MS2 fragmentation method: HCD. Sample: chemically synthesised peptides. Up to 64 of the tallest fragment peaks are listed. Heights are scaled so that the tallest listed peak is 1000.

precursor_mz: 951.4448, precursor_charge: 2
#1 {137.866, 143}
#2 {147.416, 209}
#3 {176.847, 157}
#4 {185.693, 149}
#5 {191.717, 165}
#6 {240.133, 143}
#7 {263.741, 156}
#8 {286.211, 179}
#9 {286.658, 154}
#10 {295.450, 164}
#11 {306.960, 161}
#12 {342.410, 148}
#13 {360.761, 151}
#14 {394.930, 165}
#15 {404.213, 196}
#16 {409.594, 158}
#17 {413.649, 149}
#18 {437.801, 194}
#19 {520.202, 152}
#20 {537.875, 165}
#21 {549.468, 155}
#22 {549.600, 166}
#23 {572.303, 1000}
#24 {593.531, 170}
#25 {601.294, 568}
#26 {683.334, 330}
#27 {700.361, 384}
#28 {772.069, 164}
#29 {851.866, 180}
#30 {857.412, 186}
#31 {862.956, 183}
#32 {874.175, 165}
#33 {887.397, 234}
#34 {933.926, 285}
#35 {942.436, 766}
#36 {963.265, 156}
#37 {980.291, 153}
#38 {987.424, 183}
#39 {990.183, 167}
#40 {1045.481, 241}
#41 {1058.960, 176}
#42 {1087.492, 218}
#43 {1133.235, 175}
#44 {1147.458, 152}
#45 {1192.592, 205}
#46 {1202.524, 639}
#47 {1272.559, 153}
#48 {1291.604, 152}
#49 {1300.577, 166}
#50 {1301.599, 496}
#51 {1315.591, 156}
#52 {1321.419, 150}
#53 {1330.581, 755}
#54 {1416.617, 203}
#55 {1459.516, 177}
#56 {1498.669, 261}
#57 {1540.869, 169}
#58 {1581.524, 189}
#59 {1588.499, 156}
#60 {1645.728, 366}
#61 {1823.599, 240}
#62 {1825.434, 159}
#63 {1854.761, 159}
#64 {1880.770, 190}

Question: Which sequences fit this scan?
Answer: KQTQDQQTEDQPAQEK, 0.99

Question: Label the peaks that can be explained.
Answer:
- 572.30: y5
- 942.44: p-H2O²⁺
- 1330.58: b11
- 1202.52: b10
- 601.29: b5
- 1301.60: y11
- 700.36: y6
- 1645.73: y14
- 683.33: y6-NH3
- 1498.67: b13
- 1045.48: y9
- 887.40: y15²⁺
- 1087.49: b9
- 1416.62: y12
- 404.21: y3
- 857.41: b7
- 240.13: b2-NH3

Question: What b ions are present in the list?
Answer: b5, b7, b9, b10, b11 and b13.

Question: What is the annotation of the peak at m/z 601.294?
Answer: The ion observed at m/z 601.294 is b5. It represents the first 5 residues (KQTQD), charge 1+.

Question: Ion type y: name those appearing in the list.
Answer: y3, y5, y6, y9, y11, y12, y14 and y15.